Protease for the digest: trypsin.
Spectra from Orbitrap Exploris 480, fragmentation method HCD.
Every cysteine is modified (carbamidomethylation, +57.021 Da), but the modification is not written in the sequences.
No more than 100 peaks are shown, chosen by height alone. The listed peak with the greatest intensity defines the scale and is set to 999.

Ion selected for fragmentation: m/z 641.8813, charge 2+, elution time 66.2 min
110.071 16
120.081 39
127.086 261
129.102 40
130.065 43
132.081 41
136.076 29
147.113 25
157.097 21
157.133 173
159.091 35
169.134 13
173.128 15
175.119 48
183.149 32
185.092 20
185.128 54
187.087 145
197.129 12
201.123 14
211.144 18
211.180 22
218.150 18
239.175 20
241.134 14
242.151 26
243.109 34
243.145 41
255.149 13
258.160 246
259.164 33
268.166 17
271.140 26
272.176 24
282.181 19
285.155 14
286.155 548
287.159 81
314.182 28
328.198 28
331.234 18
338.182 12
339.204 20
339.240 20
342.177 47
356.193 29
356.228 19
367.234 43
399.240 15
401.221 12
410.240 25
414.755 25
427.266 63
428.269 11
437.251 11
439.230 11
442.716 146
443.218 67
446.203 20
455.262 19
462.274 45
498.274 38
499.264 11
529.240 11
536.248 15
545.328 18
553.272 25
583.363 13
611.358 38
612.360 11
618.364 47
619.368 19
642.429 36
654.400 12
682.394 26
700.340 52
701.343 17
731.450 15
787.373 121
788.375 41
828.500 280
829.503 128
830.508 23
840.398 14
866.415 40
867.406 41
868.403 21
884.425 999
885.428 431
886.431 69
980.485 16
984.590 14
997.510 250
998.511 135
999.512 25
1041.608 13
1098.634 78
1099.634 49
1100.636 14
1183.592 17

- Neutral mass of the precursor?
  The m/z less the proton mass (1.00728), all multiplied by 2, is 1281.748 Da.

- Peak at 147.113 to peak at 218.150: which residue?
  The residue mass of alanine (A) is 71.037, which matches the gap of 71.037.

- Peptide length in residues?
  The peptide is 14 residues long.

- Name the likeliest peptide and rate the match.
  ALGGGVPIGVMLAK, probability 99%

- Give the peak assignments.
  147.113 (y1 +K); 218.150 (y2 +A); 331.234 (y3 +L); 462.274 (y4 +M); 618.364 (y6 +GV); 731.450 (y7 +I); 828.500 (y8 +P); 414.755 (y8 2+); 984.590 (y10 +GV); 1041.608 (y11 +G); 1098.634 (y12 +G); 185.128 (b2 +AL); 242.151 (b3 +G); 356.193 (b5 +GG); 455.262 (b6 +V); 129.102 (y1-H2O); 201.123 (y2-NH3); 338.182 (b5-H2O); 437.251 (b6-H2O); 157.133 (a2); 328.198 (a5); 427.266 (a6); 428.269 (a6 M+1); 619.368 (y6 M+1); 829.503 (y8 M+1); 830.508 (y8 M+2); 1099.634 (y12 M+1); 1100.636 (y12 M+2)

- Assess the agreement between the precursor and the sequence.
  Calculation gives m/z 641.8812, hence an error of +0.1 ppm.